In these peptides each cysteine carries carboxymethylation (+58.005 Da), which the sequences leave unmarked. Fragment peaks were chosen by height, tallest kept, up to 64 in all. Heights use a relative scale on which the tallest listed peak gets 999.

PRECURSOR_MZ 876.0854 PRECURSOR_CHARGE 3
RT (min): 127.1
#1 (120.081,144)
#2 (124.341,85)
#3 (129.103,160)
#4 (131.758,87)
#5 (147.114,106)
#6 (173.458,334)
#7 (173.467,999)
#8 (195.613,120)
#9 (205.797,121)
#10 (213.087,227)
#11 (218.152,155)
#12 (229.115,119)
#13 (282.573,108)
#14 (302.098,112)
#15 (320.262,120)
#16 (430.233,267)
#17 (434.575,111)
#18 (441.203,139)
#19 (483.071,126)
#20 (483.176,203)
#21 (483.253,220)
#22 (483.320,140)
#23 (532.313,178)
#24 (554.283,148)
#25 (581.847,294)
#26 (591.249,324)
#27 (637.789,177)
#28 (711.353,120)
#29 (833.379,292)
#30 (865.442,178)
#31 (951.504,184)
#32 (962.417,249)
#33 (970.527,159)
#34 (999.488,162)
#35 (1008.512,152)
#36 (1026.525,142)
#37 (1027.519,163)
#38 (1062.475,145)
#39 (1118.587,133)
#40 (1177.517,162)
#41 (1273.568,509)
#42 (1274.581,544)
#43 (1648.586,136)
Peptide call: LEGDLTGPSVGVEVPDVELECPDAK (90%)
Theoretical neutral mass: 2625.2367 Da | Precursor mass error: -0.9 ppm | Cleavages seen: 9 of 24 | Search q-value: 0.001 | From protein: Neuroblast differentiation-associated protein AHNAK (AHNAK, Q09666) | Protein's organism: Homo sapiens | Precursor neutral mass: 2625.234 Da | Order taken from the database: L1-T6, G7-G11, V12-V14, P15-V17, L19-E20, P22-D23
Fragment assignments: y1 147.114, y2 218.152, y4 430.233, y5 591.249, y7 833.379, y8 962.417, y11 1273.568, y19 2+ 999.488, b11 1026.525, y1-H2O 129.103, b11-H2O 1008.512, int(EVPD) 441.203, int(PDVEL) 554.283, y11 M+1 1274.581

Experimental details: This sample is of Homo sapiens origin. Recorded for this sample: material: immortalized podocytes, streptavidin pulldown; treatment: BioID bait Cdc42; genotype: wild type. enzyme=trypsin. Acquisition was done on Orbitrap Fusion.